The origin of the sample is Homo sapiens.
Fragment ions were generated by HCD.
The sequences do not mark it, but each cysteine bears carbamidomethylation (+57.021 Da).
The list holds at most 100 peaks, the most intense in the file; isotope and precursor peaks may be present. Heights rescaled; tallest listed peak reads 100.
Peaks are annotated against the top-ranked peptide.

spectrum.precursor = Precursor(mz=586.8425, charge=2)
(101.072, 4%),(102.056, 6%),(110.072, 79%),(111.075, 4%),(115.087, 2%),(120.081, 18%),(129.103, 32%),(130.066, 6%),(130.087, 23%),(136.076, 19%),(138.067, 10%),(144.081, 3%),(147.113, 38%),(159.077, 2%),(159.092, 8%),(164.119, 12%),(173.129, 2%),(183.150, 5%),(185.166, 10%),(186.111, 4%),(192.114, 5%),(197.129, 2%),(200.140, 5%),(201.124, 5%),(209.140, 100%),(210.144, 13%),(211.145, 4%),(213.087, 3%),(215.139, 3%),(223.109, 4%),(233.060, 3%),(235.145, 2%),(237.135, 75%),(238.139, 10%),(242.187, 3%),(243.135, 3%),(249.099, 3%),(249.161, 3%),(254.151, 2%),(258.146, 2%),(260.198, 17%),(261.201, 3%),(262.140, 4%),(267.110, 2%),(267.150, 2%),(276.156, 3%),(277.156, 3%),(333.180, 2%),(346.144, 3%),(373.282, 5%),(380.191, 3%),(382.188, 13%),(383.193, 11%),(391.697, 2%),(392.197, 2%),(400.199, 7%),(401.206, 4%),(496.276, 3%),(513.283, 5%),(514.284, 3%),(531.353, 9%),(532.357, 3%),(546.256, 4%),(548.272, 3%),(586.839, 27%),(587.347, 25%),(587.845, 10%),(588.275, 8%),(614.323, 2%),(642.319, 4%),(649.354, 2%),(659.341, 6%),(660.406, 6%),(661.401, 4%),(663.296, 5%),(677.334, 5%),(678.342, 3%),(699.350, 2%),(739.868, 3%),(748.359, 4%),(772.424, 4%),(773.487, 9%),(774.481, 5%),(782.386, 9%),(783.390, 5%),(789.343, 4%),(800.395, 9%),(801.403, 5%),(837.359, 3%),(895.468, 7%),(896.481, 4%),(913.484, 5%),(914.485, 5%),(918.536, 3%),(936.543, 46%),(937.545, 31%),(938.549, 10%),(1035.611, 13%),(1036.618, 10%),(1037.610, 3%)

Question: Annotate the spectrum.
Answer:
102.056	immonium E
110.072	immonium H
111.075	immonium H iso1
129.103	y1-H2O
130.087	y1-NH3
136.076	immonium Y
147.113	y1
159.077	internal GT
197.129	internal TL-H2O
209.140	a2
210.144	a2 iso1
211.145	a2 iso2
215.139	internal TL
237.135	b2
238.139	b2 iso1
242.187	y2-H2O
243.135	internal LE
249.161	internal YL-CO
260.198	y2
261.201	y2 iso1
277.156	internal YL
373.282	y3
382.188	b3-H2O
391.697	b7-H2O²⁺
400.199	b3
401.206	internal LEGT
513.283	b4
514.284	b4 iso1
531.353	y5
532.357	y5 iso1
586.839	prec²⁺
642.319	b5
699.350	b6
773.487	y7
782.386	b7-H2O
783.390	b7-H2O iso1
800.395	b7
801.403	b7 iso1
895.468	b8-H2O
913.484	b8
914.485	b8 iso1
918.536	y8-H2O
936.543	y8
937.545	y8 iso1
938.549	y8 iso2
1035.611	y9
1036.618	y9 iso1

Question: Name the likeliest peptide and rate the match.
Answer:
#1 HVYLEGTLLK 99%

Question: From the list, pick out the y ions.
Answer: y1, y2, y3, y5, y7, y8 and y9.

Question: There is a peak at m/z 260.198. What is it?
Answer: m/z 260.198: y2, the last 2 residues (LK), charge 1+.

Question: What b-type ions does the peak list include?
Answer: b2, b3, b4, b5, b6, b7 and b8.

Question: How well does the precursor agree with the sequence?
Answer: Referenced to the computed m/z of 586.8373, the error is +8.8 ppm.